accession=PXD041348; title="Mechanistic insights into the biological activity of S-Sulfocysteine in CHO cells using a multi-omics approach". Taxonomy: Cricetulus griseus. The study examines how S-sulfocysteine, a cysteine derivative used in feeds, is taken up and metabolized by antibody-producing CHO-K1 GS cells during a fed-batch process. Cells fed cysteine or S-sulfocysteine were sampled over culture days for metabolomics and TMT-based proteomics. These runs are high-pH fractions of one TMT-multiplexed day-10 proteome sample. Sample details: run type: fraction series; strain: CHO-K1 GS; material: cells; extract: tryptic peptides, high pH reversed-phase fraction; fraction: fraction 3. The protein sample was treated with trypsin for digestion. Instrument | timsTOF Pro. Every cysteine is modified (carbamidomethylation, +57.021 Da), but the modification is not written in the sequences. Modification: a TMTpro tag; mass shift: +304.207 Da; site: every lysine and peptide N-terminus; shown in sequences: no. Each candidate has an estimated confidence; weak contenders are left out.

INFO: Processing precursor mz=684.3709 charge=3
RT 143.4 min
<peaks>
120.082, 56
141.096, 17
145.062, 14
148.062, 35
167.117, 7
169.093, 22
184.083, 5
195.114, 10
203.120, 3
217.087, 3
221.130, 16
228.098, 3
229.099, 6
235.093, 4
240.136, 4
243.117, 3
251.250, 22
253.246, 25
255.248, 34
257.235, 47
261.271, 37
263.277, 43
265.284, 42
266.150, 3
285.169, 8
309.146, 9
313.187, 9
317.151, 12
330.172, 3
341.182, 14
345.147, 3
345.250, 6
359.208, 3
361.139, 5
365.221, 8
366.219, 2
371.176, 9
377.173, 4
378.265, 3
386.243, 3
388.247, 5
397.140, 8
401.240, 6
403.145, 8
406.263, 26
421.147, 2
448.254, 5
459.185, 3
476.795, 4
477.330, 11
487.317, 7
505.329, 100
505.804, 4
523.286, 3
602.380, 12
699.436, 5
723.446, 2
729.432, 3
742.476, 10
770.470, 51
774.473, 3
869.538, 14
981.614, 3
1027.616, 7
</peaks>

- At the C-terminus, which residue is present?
  Residue: glutamate (E).

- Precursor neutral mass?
  2050.091 Da. Working: subtract the proton mass 1.00728 from the m/z, then multiply by 3.

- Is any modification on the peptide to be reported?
  No, there is none to report.

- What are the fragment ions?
  148.062 = y1 +E; 235.093 = y2 +S; 406.263 = b1 +T; 505.329 = b2 +V; 602.380 = b3 +P; 699.436 = b4 +P; 770.470 = b5 +A; 869.538 = b6 +V; 1027.616 = b8 +TG; 345.147 = y3-H2O; 403.145 = y4-NH3; 459.185 = y5-H2O; 487.317 = b2-H2O; 378.265 = a1; 477.330 = a2; 742.476 = a5; 266.150 = int PPA; 365.221 = int VPPA; 523.286 = int PPAVTG; 120.082 = imm(F)

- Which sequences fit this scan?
  TVPPAVTGVTFLSGGQSE (prob. 99%)